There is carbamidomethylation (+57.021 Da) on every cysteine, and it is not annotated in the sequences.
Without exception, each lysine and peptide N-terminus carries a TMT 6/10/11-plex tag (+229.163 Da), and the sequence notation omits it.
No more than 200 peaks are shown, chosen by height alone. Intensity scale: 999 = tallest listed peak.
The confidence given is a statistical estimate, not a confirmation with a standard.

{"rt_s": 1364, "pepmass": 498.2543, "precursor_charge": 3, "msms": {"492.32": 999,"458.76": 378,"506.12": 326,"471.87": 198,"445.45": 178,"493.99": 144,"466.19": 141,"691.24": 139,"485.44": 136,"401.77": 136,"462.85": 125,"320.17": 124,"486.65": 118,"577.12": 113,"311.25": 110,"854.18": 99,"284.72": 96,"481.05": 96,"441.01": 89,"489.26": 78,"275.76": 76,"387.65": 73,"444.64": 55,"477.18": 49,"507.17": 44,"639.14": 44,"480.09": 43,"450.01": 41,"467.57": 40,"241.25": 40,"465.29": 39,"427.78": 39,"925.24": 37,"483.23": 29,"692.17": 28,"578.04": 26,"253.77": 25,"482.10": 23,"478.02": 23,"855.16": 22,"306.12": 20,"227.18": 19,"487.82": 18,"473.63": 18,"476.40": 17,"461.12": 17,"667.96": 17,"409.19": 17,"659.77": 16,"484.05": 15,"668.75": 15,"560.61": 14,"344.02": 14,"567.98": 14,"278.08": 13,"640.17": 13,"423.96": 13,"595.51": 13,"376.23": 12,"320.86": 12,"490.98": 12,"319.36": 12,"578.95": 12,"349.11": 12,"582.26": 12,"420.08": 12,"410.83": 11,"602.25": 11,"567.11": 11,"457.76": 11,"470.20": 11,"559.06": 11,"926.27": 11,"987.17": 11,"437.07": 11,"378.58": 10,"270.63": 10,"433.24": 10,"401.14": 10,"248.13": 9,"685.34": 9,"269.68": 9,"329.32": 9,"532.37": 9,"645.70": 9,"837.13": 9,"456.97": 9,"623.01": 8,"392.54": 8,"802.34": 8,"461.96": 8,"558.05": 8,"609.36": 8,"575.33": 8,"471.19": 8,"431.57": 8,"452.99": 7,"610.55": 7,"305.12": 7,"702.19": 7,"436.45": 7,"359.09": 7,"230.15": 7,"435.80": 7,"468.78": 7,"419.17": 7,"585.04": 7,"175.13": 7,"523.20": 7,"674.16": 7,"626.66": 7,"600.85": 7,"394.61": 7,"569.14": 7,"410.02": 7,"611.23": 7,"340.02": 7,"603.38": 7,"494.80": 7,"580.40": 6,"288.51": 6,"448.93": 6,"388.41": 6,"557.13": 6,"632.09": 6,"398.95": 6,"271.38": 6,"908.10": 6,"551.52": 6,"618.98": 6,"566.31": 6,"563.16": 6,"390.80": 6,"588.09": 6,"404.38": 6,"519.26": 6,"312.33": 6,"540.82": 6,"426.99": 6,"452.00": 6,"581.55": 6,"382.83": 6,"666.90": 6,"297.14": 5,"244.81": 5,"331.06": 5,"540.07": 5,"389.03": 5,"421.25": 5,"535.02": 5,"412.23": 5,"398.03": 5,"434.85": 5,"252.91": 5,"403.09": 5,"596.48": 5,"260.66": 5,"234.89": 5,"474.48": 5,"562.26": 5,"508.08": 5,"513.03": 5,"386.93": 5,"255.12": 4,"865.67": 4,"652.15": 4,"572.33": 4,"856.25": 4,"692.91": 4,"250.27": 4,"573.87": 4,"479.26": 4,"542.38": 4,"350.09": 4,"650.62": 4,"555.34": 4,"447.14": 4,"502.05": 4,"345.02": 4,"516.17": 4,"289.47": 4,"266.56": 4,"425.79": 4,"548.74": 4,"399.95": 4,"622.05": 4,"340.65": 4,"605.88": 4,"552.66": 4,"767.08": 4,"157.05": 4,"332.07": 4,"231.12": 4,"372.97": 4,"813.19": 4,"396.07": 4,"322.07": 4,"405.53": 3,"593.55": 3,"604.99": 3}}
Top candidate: NHSAYNAPSFR
Match confidence: 99%
PTMs: only the fixed ones
Monoisotopic mass: 1491.7422 Da
Error: -0.7 ppm
Explained intensity: 53%
Bonds covered: 6 of 10
Source protein: Protein DOP1B (Dop1b, Q3UHQ6)
Taxon: Mus musculus
Precursor neutral mass: 1491.741 Da
Stretches of unproven order: N1-H2, P8-R11
What each peak is: 492.32 -> parent-H2O+++, 458.76 -> b6++, 506.12 -> y4+, 493.99 -> b7++, 691.24 -> y6+, 401.77 -> b5++, 462.85 -> y8++, 320.17 -> b4++, 577.12 -> y5+, 854.18 -> y7+, 284.72 -> b3++, 481.05 -> b2+, 507.17 -> y4+ 13C, 639.14 -> b4+, 427.78 -> y7++, 925.24 -> y8+, 692.17 -> y6+ 13C, 578.04 -> y5+ 13C, 482.10 -> b2+ 13C, 855.16 -> y7+ 13C, 640.17 -> b4+ 13C, 926.27 -> y8+ 13C

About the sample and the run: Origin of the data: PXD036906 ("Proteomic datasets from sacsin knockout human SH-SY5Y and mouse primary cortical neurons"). This one is from Mus musculus. The protease here was trypsin. Ions fragmented via CID. Expect fragment mass errors of up to 0.5 m/z.